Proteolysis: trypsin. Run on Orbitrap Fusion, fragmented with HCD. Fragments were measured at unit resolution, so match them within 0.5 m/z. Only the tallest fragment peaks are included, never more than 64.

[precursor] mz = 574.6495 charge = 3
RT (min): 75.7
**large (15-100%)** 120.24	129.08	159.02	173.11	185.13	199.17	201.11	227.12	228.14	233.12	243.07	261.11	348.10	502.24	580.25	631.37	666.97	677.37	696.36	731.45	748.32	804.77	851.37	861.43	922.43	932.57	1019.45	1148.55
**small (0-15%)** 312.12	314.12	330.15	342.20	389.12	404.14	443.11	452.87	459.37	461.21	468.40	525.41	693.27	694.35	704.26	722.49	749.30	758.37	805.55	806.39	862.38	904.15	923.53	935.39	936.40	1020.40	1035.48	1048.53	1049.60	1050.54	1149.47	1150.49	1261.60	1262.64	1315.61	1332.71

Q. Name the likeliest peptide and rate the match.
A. LFKPEGKAELRDYR
Assignment confidence: confident
Lower-ranked matches: none

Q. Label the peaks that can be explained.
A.
922.43: y7+
233.12: a2+
227.12: y3++
261.11: b2+
243.07: b2-H2O+
731.45: y12++
120.24: immonium F
851.37: y6+
804.77: y13++
704.26: y5-H2O+
452.87: y7-H2O++ or y3+
722.49: y5+
693.27: b12++
468.40: b4-H2O+
389.12: b3+
923.53: y7+ iso1
1315.61: y11-H2O+

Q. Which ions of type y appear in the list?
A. y3, y5, y6, y7, y12 and y13.